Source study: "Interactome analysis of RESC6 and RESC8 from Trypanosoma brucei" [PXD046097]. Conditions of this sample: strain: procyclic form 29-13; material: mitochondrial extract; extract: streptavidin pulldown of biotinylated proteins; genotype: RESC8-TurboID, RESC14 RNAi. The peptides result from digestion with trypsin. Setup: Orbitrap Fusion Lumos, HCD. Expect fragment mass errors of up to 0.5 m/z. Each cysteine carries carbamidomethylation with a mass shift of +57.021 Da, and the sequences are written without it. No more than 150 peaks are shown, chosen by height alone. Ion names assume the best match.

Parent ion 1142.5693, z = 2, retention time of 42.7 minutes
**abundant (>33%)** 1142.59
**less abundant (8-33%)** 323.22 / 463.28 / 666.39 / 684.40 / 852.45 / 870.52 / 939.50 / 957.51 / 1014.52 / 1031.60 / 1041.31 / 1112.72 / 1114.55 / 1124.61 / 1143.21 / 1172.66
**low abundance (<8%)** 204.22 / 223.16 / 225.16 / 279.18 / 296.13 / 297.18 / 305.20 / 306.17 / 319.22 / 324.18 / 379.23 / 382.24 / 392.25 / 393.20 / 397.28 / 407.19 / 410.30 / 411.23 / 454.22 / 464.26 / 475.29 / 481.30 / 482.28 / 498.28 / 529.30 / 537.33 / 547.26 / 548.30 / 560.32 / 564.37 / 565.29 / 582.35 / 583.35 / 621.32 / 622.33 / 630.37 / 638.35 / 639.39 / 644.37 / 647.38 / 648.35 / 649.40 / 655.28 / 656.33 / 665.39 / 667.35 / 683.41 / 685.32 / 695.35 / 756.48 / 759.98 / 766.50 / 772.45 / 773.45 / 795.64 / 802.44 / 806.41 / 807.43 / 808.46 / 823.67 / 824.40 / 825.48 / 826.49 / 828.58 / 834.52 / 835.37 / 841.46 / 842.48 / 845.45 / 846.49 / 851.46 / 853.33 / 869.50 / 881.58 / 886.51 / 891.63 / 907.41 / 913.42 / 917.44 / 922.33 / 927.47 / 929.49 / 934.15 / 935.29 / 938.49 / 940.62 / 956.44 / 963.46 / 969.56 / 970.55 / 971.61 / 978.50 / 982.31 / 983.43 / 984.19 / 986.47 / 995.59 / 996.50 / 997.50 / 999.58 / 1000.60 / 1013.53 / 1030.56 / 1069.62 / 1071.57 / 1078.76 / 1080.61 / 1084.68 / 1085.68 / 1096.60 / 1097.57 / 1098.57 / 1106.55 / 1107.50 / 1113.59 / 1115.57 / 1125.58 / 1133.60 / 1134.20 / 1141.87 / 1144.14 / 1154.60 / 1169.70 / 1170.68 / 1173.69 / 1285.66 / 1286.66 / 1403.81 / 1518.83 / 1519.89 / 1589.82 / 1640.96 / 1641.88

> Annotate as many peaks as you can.
204.22 y2 | 319.22 y3 | 382.24 b4-H2O | 475.29 y5 | 529.30 b5 | 621.32 y6-NH3 | 638.35 y6 | 644.37 b6 | 695.35 y7 | 766.50 y8 | 773.45 b7 | 869.50 b8-NH3 | 881.58 y9 | 886.51 b8 | 999.58 b9 | 1041.31 b20²⁺ | 1084.68 a10 | 1098.57 y11-NH3 | 1112.72 b10 | 1113.59 b10+i | 1133.60 p-H2O²⁺ | 1154.60 y12-H2O | 1169.70 b11 | 1170.68 b11+i | 1172.66 y12 | 1173.69 y12+i | 1285.66 y13 | 1286.66 y13+i | 1403.81 b13 | 1518.83 b14 | 1519.89 b14+i | 1589.82 b15 | 1640.96 y16 | 1641.88 y16+i

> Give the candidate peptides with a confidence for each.
SVGREDELLIGPHDAGYGVDGK
Reliability: very strong, 99%